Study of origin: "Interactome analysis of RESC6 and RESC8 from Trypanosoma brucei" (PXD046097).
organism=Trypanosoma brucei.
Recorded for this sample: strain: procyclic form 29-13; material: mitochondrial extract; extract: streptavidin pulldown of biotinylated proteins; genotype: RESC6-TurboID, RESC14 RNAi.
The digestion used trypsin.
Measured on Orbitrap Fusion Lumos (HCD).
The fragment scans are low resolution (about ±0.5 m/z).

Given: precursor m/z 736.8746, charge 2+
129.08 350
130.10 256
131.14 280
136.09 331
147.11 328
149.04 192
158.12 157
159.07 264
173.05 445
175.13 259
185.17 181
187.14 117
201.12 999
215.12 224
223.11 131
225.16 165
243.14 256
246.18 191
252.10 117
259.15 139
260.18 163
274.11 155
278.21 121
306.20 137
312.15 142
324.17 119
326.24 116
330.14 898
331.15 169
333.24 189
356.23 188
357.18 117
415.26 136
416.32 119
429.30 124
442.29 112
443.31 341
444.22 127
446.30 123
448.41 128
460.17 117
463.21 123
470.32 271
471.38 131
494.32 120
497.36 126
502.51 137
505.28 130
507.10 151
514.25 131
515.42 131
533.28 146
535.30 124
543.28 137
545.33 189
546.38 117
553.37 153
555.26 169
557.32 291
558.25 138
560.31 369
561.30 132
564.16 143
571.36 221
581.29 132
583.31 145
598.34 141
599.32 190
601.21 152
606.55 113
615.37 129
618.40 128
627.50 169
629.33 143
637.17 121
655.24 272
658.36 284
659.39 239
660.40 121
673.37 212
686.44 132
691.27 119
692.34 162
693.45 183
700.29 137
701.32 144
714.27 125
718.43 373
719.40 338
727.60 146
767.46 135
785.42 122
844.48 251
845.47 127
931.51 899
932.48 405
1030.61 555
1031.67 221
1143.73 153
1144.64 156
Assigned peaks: 129.08 = y1-H2O, 147.11 = y1, 159.07 = W immonium, 173.05 = a2, 201.12 = b2, 246.18 = y2, 312.15 = b3-H2O, 330.14 = b3, 333.24 = y3, 415.26 = a4, 443.31 = b4, 444.22 = b4 iso1, 470.32 = y4, 557.32 = y5, 558.25 = y5 iso1, 629.33 = b6, 658.36 = y6, 844.48 = y7, 845.47 = y7 iso1, 931.51 = y8, 932.48 = y8 iso1, 1030.61 = y9, 1031.67 = y9 iso1, 1143.73 = y10
Likeliest peptide: AEELVSWTSHSVK, probability 0.99
Modified residues: none; Elemental formula: C65H101N17O22; Precursor mass error: +2.7 ppm; Bonds covered: 11 of 12; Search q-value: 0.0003; From protein: Nucleoside diphosphate kinase (Tb11.01.7800, Q381H3); Neutral mass: 1471.735 Da